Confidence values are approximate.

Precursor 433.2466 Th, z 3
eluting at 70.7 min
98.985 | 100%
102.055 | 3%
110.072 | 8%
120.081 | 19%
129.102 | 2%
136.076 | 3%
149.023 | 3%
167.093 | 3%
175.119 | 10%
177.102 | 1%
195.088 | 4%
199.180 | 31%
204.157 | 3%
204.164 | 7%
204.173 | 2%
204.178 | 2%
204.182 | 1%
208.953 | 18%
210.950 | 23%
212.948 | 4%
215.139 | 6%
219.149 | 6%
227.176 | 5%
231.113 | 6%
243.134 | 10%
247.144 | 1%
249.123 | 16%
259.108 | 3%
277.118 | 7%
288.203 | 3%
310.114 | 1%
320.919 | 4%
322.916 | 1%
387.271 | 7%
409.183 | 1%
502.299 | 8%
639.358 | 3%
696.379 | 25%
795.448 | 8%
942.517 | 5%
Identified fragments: 175.119 = y1+ | 288.203 = y2+ | 387.271 = y3+ | 502.299 = y4+ | 639.358 = y5+ | 696.379 = y6+ | 795.448 = y7+ | 942.517 = y8+ | 227.176 = b2+ | 199.180 = a2+ | 310.114 = internal GHD | 409.183 = internal VGHD | 102.055 = E immonium | 110.072 = H immonium | 120.081 = F immonium
Putative IDs:
1) LLEFVGHDVLR (confidence 99%)
Chemical formula: C60H96N16O16; Calculated mass: 1296.7190 Da; Precursor error: -0.8 ppm; Cleavages seen: 9 of 10; Precursor neutral mass: 1296.718 Da

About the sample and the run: Proteins were subjected to digestion with trypsin. Mass spectrometer used: Q Exactive.